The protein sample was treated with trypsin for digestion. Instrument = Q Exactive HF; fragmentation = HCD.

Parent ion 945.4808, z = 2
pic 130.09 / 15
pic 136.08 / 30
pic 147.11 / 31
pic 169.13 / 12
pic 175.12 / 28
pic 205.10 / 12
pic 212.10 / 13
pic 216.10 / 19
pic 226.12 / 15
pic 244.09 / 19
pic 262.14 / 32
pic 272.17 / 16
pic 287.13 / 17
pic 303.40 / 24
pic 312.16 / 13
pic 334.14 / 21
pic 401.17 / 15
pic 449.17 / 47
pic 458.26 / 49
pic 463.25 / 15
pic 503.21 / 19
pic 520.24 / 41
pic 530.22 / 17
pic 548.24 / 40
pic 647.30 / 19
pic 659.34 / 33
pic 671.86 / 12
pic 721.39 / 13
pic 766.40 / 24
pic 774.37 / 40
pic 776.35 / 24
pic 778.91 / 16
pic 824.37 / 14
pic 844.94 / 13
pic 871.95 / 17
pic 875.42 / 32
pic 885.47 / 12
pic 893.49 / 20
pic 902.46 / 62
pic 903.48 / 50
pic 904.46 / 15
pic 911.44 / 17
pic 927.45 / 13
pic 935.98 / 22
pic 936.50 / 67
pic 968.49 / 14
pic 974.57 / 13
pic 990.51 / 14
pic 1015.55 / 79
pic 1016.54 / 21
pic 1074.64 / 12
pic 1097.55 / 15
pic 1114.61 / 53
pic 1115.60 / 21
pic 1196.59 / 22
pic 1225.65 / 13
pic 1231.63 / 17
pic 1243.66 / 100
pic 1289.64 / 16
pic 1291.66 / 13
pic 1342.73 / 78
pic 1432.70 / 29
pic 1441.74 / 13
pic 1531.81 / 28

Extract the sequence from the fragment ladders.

Precursor at m/z 945.4808 and 2+, hence neutral mass 1888.947 Da.

y series, read from the C-terminus, beginning at water plus a proton (19.018):
y1 147.11: +128.09 = K
y2 262.14: +115.03 = D
y4 458.26: +196.12 = possibly P + V (order not shown)
y6 659.34: +201.08 = possibly N + S (order not shown)
y7 774.37: +115.03 = D
y8 902.46: +128.09 = K
y9 1015.55: +113.09 = L/I
y10 1114.61: +99.06 = V
y11 1243.66: +129.05 = E
y12 1342.73: +99.07 = V
Final y -> MH+: 547.22 = an open gap

b-ion ladder, read starting at the N-terminus, from a single proton (1.007):
b2 205.10: +204.09 = possibly F + G (order not shown)
b3 334.14: +129.04 = E
b4 449.17: +115.03 = D
b5 548.24: +99.07 = V
b6 647.30: +99.06 = V
b7 776.35: +129.05 = E
b8 875.42: +99.07 = V
b? 1231.63: +356.21 = an open gap
b? 1432.70: +201.07 = possibly N + S (order not shown)

From these steps alone: (204.09 Da)EDVVEVLKD(201.07 Da)(196.12 Da)DK. Leu and Ile weigh the same, so both are written L.

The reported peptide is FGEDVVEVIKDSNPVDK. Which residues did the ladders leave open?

Gap 204.09 -> FG (204.090)
Gap 201.07 -> SN (201.075)
Gap 196.12 -> PV (196.121)
Total: 1888.942 Da calculated, 1888.947 Da from the precursor.

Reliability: 0.99
Fragment annotation:
mz,ion
130.09,y1-17
147.11,y1
205.10,b2
212.10,internal NP
262.14,y2
312.16,internal PVD
334.14,b3
401.17,internal GEDV
449.17,b4
458.26,y4
520.24,a5
530.22,b5-18
548.24,b5
647.30,b6
659.34,y6
721.39,y13^2
774.37,y7
776.35,b7
778.91,y14^2
871.95,y16^2
875.42,b8
902.46,y8
1015.55,y9
1114.61,y10
1225.65,y11-18
1231.63,b11
1243.66,y11
1342.73,y12
1432.70,b13